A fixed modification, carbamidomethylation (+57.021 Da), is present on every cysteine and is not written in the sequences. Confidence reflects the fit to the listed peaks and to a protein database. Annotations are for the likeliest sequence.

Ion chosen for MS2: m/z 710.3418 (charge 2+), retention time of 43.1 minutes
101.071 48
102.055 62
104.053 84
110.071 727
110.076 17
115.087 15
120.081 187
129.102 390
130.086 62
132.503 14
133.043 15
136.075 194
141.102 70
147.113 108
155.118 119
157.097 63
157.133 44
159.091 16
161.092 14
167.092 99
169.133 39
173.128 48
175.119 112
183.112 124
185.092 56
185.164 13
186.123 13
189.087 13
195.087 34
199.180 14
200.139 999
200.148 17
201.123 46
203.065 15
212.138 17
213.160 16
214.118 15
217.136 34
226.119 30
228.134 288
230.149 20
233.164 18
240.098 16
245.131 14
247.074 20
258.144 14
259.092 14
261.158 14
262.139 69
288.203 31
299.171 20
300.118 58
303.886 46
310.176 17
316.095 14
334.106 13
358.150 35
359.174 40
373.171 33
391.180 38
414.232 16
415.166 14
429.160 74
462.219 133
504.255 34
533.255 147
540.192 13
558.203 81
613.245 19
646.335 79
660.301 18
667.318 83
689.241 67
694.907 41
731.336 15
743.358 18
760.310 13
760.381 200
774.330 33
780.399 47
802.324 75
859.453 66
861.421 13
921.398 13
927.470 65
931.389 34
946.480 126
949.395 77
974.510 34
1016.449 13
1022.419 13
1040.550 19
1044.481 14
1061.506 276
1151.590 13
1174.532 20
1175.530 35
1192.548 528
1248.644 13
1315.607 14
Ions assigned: imm. E 102.06 | imm. M 104.05 | y1-H2O 129.10 | y1-NH3 130.09 | y1 147.11 | int(VN-CO) 186.12 | a2 200.14 | int(DS) 203.07 | int(VN) 214.12 | int(IM-CO) 217.14 | b2 228.13 | int(IM) 245.13 | int(MD) 247.07 | y2 262.14 | int(NLA) 299.17 | int(MDS-H2O) 316.10 | int(MDS) 334.11 | b3 359.17 | y3-H2O 373.17 | y3 391.18 | int(SVNL) 414.23 | y4 462.22 | y5 533.26 | y6 646.34 | b6 660.30 | y7-NH3 743.36 | y7 760.38 | y8 859.45 | y9 946.48 | y10-NH3 1044.48 | y10 1061.51 | y11-H2O 1174.53 | y11-NH3 1175.53 | y11 1192.55
Plausible peptides:
1) NIMDSVNLAAEDK (confidence 99%)
PTMs: none; Chemical formula: C58H98N16O23S; Theoretical neutral mass: 1418.6711 Da; Mass error: -1.5 ppm; Protein match: Mitofusin-1 (MFN1, Q8IWA4); Protein positions: 353-365; Order not shown by the fragments: N1-I2

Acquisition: The origin of the sample is Homo sapiens. Recorded for this sample: material: right atrium biopsy; clinical group: mitral valve regurgitation; fraction: 3. Proteolysis: trypsin. MS/MS on Q Exactive, fragmentation by HCD.